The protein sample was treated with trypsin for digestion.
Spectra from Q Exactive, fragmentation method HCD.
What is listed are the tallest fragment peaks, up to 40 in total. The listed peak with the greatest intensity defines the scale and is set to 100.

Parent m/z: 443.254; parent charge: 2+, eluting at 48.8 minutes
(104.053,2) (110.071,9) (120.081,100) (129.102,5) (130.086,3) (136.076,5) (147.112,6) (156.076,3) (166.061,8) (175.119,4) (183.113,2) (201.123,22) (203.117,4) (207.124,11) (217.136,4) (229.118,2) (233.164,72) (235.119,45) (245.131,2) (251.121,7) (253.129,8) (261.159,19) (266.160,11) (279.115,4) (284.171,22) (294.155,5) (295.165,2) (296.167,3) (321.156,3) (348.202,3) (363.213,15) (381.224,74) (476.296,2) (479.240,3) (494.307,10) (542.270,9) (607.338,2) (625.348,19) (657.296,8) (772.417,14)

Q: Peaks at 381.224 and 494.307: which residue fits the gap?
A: For a gap of 113.083, the match is leucine or isoleucine (L/I), with residue mass 113.084.

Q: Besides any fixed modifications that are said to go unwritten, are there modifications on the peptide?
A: None to report.

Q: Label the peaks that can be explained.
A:
147.112  y1 +K
284.171  y2 +H
381.224  y3 +P
494.307  y4 +L
625.348  y5 +M
772.417  y6 +F
261.159  b2 +LF
129.102  y1-18
130.086  y1-17
266.160  y2-18
363.213  y3-18
476.296  y4-18
233.164  a2
207.124  int. PH-28
217.136  int. ML-28
235.119  int. PH
245.131  int. ML
251.121  int. FM-28
279.115  int. FM
348.202  int. LPH
479.240  int. MLPH
104.053  imm M
110.071  imm H
120.081  imm F

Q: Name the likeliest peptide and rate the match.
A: LFMLPHK (very strong)

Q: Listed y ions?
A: y1, y2, y3, y4, y5 and y6.

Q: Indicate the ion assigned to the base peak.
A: The identity of the m/z 120.081 peak is imm F: the immonium ion of phenylalanine.